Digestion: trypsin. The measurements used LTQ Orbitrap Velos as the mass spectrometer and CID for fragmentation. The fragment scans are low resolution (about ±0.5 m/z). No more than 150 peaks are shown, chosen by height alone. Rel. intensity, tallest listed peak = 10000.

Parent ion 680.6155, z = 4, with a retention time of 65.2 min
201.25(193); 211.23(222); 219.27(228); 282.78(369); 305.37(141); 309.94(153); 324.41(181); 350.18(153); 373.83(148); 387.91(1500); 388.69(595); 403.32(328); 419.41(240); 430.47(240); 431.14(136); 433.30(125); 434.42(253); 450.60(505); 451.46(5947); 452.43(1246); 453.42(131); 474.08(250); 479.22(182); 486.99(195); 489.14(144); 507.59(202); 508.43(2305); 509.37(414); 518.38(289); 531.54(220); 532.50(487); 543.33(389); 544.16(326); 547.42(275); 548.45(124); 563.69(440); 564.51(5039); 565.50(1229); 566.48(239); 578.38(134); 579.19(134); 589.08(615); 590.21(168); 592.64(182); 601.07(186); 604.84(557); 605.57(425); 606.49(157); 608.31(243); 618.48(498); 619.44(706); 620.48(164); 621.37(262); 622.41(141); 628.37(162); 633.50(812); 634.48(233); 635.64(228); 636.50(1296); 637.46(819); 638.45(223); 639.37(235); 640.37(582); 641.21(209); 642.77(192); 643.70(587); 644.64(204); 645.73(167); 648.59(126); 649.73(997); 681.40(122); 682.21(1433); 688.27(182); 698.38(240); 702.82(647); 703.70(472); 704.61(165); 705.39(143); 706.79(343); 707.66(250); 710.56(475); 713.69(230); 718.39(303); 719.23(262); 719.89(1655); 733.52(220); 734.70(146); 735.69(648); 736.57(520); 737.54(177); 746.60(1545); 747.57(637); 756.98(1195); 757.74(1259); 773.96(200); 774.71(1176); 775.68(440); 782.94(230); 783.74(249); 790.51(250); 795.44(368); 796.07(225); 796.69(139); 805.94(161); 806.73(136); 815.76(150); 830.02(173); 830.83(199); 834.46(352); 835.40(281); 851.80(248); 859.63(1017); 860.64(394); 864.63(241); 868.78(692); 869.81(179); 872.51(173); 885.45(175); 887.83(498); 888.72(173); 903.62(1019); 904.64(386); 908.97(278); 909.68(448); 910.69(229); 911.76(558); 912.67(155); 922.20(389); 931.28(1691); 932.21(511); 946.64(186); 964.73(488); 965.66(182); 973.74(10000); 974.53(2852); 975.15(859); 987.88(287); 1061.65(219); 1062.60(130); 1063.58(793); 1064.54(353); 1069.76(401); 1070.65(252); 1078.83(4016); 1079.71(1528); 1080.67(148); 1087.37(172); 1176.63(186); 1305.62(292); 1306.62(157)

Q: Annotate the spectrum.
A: y1+ at 451.46, y2+ at 564.51, y4+ at 774.71, y4++ at 387.91, y5+ at 903.62, y13++ at 931.28, b1+ at 419.41, b2+ at 518.38, b3+ at 633.50, b4+ at 746.60, b5+ at 859.63, b7+ at 1061.65, b14++ at 973.74, b16++ at 1078.83, y1-NH3+ at 434.42, y1+ isotope at 452.43, y2+ isotope at 565.50, b3+ isotope at 634.48, y4+ isotope at 775.68, b5+ isotope at 860.64, y5+ isotope at 904.64, b7+ isotope at 1062.60

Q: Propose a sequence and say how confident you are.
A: [iTRAQ8plex]-NVDLLSDM[Oxidation]VQEHDEPILK[iTRAQ8plex]
Posterior probability: 0.99